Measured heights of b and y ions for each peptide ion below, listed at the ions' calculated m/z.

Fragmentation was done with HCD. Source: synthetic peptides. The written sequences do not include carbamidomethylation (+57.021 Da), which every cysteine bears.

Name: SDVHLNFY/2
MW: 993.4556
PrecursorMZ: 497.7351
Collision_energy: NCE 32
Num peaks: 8
182.081 100 y1
203.066 6 b2
329.150 12 y2
333.664 3 b6++
439.194 35 b4
552.278 29 b5
666.321 42 b6
813.389 12 b7

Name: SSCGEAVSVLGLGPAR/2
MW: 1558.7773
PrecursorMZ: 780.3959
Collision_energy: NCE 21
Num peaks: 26
175.119 4 y1
335.102 5 b3
343.209 18 y3
392.123 4 b4
400.230 55 y4
513.314 11 y5
521.166 17 b5
570.336 62 y6
592.203 21 b6
683.420 47 y7
691.272 44 b7
693.364 26 y14++
736.880 3 y15++
778.304 9 b8
782.488 21 y8
869.520 100 y9
877.372 11 b9
968.589 36 y10
990.456 18 b10
1039.626 28 y11
1047.478 6 b11
1160.562 15 b12
1168.668 4 y12
1217.583 6 b13
1225.690 14 y13
1385.673 2 b15

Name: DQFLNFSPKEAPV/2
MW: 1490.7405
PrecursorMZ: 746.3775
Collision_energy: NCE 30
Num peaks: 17
215.139 100 y2
244.093 75 b2
286.176 5 y3
391.161 45 b3
504.245 7 b4
543.314 3 y5
618.288 3 b5
640.366 26 y6
727.398 18 y7
765.357 8 b6
852.389 5 b7
874.467 10 y8
988.510 19 y9
1101.594 9 y10
1206.579 4 b10
1248.662 4 y11
1277.616 14 b11

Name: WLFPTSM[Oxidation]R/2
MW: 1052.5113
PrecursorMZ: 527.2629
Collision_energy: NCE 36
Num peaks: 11
175.119 10 y1
300.171 71 b2
304.147 42 y5++
377.681 6 y6++
409.186 6 y3
447.239 6 b3
510.234 19 y4
544.292 29 b4
607.287 100 y5
754.355 56 y6
867.439 15 y7

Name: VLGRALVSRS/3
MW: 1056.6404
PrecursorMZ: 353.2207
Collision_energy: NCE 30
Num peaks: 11
106.050 3 y1
213.160 2 b2
349.183 5 y3
394.741 1 y7++
423.251 70 y8++
448.251 6 y4
479.793 100 y9++
497.319 4 b5
561.336 4 y5
610.404 3 b6
632.373 9 y6